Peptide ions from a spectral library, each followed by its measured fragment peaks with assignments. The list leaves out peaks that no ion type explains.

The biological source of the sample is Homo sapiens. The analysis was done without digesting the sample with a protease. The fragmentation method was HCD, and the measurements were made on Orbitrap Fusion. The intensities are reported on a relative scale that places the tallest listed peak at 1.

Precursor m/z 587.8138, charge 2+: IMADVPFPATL
86.096 / 0.807 <imm. L/I>;
120.080 / 0.729 <imm. F>;
132.102 / 0.287 <y1>;
141.102 / 0.105 <int PA-CO>;
169.097 / 0.269 <int PA>;
215.139 / 0.191 <y2-H2O>;
217.135 / 0.452 <a2>;
233.149 / 0.598 <y2>;
245.130 / 0.449 <b2>;
270.145 / 0.251 <int PAT>;
286.177 / 0.115 <y3-H2O>;
318.112 / 0.251 <int MAD>;
383.229 / 0.319 <y4-H2O>;
401.240 / 0.764 <y4>;
417.180 / 0.209 <int MADV>;
431.196 / 0.186 <b4>;
502.271 / 0.184 <a5>;
530.265 / 0.610 <b5>;
578.807 / 0.421 <precursor-H2O++>;
645.361 / 1.000 <y6>;
774.385 / 0.620 <b7>;
912.482 / 0.167 <y9-H2O>;
942.474 / 0.328 <b9>;
1043.523 / 0.211 <b10>
Estimated probability: 0.99

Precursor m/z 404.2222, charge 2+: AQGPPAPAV
72.081 / 0.477 <imm. V>;
84.044 / 0.046 <imm. Q-NH3>;
118.086 / 0.400 <y1>;
127.086 / 0.150 <int GP-CO>;
141.102 / 0.255 <int PA-CO>;
155.081 / 0.234 <int GP>;
169.097 / 0.461 <int PA>;
183.076 / 0.123 <b2-NH3>;
189.123 / 0.135 <y2>;
195.113 / 0.053 <int PP>;
200.103 / 0.181 <b2>;
252.134 / 0.150 <int GPP>;
257.124 / 0.060 <b3>;
266.150 / 0.151 <int PPA>;
283.140 / 0.032 <int QGP>;
286.176 / 0.816 <y3>;
323.171 / 0.182 <int GPPA>;
337.150 / 0.090 <b4-NH3>;
337.187 / 0.063 <int PAPA>;
354.177 / 0.052 <b4>;
357.213 / 0.074 <y4>;
434.203 / 0.164 <b5-NH3>;
434.240 / 0.041 <int PPAPA>;
451.230 / 0.104 <b5>;
494.272 / 0.057 <a6>;
504.257 / 0.102 <b6-H2O>;
505.240 / 0.137 <b6-NH3>;
522.267 / 1.000 <b6>;
551.318 / 0.051 <y6>;
608.340 / 0.136 <y7>;
619.319 / 0.051 <b7>;
673.331 / 0.043 <b8-NH3>;
690.356 / 0.345 <b8>
Estimated probability: 0.98

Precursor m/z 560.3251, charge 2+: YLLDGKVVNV
84.081 / 0.118 <imm. K-NH3>;
86.097 / 0.544 <imm. L/I>;
118.087 / 0.050 <y1>;
136.077 / 1.000 <imm. Y>;
186.125 / 0.110 <int GK>;
199.182 / 0.071 <int LL-CO>;
201.125 / 0.031 <int LD-CO>;
215.104 / 0.036 <y2-NH3>;
227.177 / 0.038 <int LL>;
229.120 / 0.039 <int LD>;
232.131 / 0.104 <y2>;
249.162 / 0.723 <a2>;
277.157 / 0.466 <b2>;
301.153 / 0.052 <int DGK>;
390.242 / 0.048 <b3>;
400.223 / 0.076 <int DGKV>;
414.239 / 0.037 <int LDGK>;
501.789 / 0.048 <b9++>;
502.289 / 0.049 <b9++ iso1>;
505.271 / 0.035 <b4>;
551.319 / 0.038 <precursor-H2O++>;
551.816 / 0.054 <precursor-NH3++>;
615.388 / 0.088 <y6>;
730.416 / 0.205 <y7>;
789.457 / 0.055 <b7>;
826.482 / 0.041 <y8-NH3>;
843.501 / 0.541 <y8>;
888.527 / 0.118 <b8>;
956.585 / 0.037 <y9>;
1002.569 / 0.032 <b9>
Estimated probability: 0.99

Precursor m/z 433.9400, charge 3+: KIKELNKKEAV
101.107 / 0.051 <a1>;
102.054 / 0.056 <imm. E>;
118.086 / 0.274 <y1>;
189.123 / 0.106 <y2>;
224.176 / 0.050 <b2-H2O>;
225.159 / 0.093 <b2-NH3>;
242.186 / 0.079 <b2>;
353.217 / 0.050 <int IKE-H2O>;
353.256 / 0.045 <b3-NH3>;
356.230 / 0.042 <int LNK>;
371.229 / 0.079 <int IKE>;
401.247 / 0.067 <y7++>;
428.263 / 1.000 <precursor-NH3+++>;
446.261 / 0.102 <y4>;
457.279 / 0.067 <int KKEA>;
481.313 / 0.047 <b4-H2O>;
521.300 / 0.091 <y9-NH3++>;
529.815 / 0.258 <y9++>;
556.344 / 0.082 <b9++>;
574.358 / 0.094 <y5>;
583.352 / 0.079 <b10-NH3++>;
586.356 / 0.318 <y10++>;
688.398 / 0.092 <y6>;
801.481 / 0.057 <y7>;
912.514 / 0.053 <y8-H2O>;
930.522 / 0.079 <y8>
Estimated probability: 0.99